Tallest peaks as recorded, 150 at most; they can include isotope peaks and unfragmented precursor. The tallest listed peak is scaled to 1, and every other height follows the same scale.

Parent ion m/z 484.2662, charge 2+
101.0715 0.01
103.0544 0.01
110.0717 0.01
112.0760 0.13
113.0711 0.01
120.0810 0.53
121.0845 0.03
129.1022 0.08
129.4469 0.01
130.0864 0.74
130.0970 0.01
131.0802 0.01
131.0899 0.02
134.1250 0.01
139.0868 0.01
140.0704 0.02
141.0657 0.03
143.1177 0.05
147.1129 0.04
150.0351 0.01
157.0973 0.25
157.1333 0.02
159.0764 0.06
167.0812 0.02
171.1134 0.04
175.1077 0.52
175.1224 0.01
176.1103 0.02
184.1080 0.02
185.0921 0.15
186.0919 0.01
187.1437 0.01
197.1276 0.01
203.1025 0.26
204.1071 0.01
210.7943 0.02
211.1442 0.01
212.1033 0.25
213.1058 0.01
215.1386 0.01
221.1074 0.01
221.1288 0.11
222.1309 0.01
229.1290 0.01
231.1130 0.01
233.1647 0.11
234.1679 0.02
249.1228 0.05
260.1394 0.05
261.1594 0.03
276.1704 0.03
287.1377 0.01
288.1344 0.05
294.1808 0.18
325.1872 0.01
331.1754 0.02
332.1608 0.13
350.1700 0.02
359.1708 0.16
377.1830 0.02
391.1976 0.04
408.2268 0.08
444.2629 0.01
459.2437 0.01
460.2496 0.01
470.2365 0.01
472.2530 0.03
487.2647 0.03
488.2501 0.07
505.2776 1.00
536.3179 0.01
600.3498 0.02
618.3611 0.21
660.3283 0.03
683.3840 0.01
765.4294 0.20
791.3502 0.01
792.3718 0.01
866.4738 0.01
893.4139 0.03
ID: TTFLPNFK, probability 99%
Modified residues: none; Monoisotopic mass: 966.5175 Da; Precursor error: +0.4 ppm; Explained intensity: 83%; Backbone bonds with an ion: 7 of 7; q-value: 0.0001; Protein's organism: Bacillus subtilis; Neutral mass: 966.518 Da
Peak assignments:
147.11 y1
294.18 y2
408.23 y3
505.28 y4
618.36 y5
765.43 y6
866.47 y7
203.10 b2
350.17 b3
129.10 y1-H2O
130.09 y1-NH3
276.17 y2-H2O
391.20 y3-NH3
487.26 y4-H2O
488.25 y4-NH3
185.09 b2-H2O
332.16 b3-H2O
175.11 a2
184.11 PN-CO internal
211.14 LP internal
212.10 PN internal
221.13 TF-CO internal
231.11 TF-H2O internal
233.16 FL-CO internal
249.12 TF internal
261.16 FL internal
325.19 LPN internal
359.17 PNF internal
472.25 FLPN internal
120.08 imm. F
121.08 imm. F isotope
131.09 y1-NH3 isotope
176.11 a2 isotope
204.11 b2 isotope
213.11 PN internal isotope
222.13 TF-CO internal isotope
234.17 FL-CO internal isotope

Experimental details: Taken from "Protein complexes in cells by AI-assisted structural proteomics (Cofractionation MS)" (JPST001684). Sample: Bacillus subtilis subsp. subtilis str. 168. Experimental condition: strain: 168. Proteolysis was carried out with trypsin. The instrument in this experiment was Q Exactive.